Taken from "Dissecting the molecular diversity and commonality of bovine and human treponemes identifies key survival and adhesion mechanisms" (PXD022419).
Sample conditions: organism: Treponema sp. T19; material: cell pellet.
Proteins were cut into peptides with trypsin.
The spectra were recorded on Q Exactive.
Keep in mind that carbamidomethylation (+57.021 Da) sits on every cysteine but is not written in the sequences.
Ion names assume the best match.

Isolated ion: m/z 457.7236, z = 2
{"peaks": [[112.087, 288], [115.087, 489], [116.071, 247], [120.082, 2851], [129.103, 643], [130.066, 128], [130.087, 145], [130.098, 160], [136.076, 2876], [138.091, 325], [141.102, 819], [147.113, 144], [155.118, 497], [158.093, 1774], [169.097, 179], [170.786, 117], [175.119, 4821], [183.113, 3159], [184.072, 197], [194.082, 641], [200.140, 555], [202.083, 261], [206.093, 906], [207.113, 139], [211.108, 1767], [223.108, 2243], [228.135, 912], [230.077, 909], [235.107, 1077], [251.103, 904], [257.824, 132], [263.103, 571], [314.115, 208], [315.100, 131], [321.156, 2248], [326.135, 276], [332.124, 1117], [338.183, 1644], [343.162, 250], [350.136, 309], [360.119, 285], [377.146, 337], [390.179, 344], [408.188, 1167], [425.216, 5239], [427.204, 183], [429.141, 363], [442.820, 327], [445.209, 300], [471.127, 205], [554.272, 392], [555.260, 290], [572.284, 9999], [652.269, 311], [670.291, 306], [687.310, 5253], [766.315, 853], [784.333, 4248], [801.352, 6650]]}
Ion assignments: {"y1 +R": 175.12, "y2 +Y": 338.18, "y3 +S": 425.22, "y4 +F": 572.28, "y5 +D": 687.31, "y6 +N": 801.35, "b2 +LN": 228.14, "b3 +D": 343.16, "y1-NH3": 158.09, "y2-NH3": 321.16, "y3-NH3": 408.19, "y4-H2O": 554.27, "y4-NH3": 555.26, "y5-NH3": 670.29, "y6-NH3": 784.33, "b2-NH3": 211.11, "b3-NH3": 326.14, "a2": 200.14, "internal ND-CO": 202.08, "internal FS-CO": 207.11, "internal SY-CO": 223.11, "internal ND": 230.08, "internal FS": 235.11, "internal SY": 251.10, "internal DF": 263.10, "internal DFS-H2O": 332.12, "internal DFS": 350.14, "internal NDF": 377.15, "R-NH3 immonium": 112.09, "F immonium": 120.08, "Y immonium": 136.08}
Top candidate: LNDFSYR
Certainty: confident
Next best: nothing close
PTMs: none; Formula: C41H59N11O13; Protein match: DEAD box helicase DbpA/CsdA RNA-binding domain-containing protein (HMPREF9195_01777, A0AA87NLF7); Location: 162-168; Neutral mass: 913.433 Da; Order taken from the database: none